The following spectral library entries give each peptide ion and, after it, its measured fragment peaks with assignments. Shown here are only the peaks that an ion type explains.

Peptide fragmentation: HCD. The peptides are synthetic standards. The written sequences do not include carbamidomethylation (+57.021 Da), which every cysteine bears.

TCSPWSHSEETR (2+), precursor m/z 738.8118
175.119; 20% [y1+]
234.092; 10% [a2+]
256.144; 11% [PW-CO internal]
262.085; 50% [b2+]
276.167; 54% [y2+]
284.140; 18% [PW internal]
349.117; 20% [b3+]
405.205; 9% [y3+]
516.231; 10% [y8++]
564.759; 100% [y9++]
599.273; 17% [y10-H2O++]
599.770; 23% [y10-H2O++ 13C]
608.272; 68% [y10++]
621.278; 40% [y5+]
679.287; 9% [y11-H2O++]
688.292; 18% [y11++]
729.811; 19% [precursor-H2O++]
730.315; 20% [precursor-H2O++ 13C]
741.317; 9% [y6-NH3+]
758.341; 42% [y6+]
845.373; 77% [y7+]
1031.443; 15% [y8+]
1128.504; 93% [y9+]
1201.463; 14% [b10+]
1215.552; 61% [y10+]
Estimated probability: 99%

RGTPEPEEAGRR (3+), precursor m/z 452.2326
112.087; 6% [imm. R-NH3]
157.109; 4% [y1-H2O+]
175.119; 19% [y1+]
197.103; 2% [b2-NH3+]
199.108; 8% [TP internal]
206.619; 5% [b4++]
214.130; 1% [b2+]
227.102; 11% [PE internal]
230.143; 28% [y4++]
256.129; 3% [GTP internal]
262.135; 2% [b5-H2O++]
285.166; 1% [AGR internal]
285.659; 5% [y5-H2O++]
287.181; 2% [a3+]
294.664; 29% [y5++]
297.167; 1% [b3-H2O+]
298.150; 2% [b3-NH3+]
315.177; 21% [b3+]
319.665; 1% [b6++]
356.145; 4% [EPE internal]
371.215; 7% [y3-NH3+]
388.242; 5% [y3+]
398.706; 4% [y7-H2O++]
399.198; 15% [y7-NH3++]
407.712; 100% [y7++]
412.232; 1% [b4+]
414.209; 2% [EAGR internal]
442.252; 9% [y4-NH3+]
446.229; 18% [precursor-H2O+++]
446.558; 51% [precursor-NH3+++]
459.279; 8% [y4+]
463.226; 1% [y8-H2O++]
513.278; 25% [a5+]
520.760; 15% [y9++]
524.247; 8% [b5-NH3+]
541.273; 82% [b5+]
562.277; 1% [y10-H2O++]
570.311; 2% [y5-H2O+]
582.279; 2% [b11-NH3++]
588.320; 8% [y5+]
590.789; 11% [b11++]
599.794; 34% [y11++]
640.308; 4% [PEEAGR internal]
699.354; 1% [y6-H2O+]
700.339; 7% [y6-NH3+]
717.364; 4% [y6+]
739.375; 5% [a7+]
749.353; 1% [b7-H2O+]
750.344; 2% [b7-NH3+]
767.369; 12% [b7+]
797.390; 8% [y7-NH3+]
814.420; 6% [y7+]
868.416; 4% [a8+]
896.412; 7% [b8+]
Estimated probability: 99%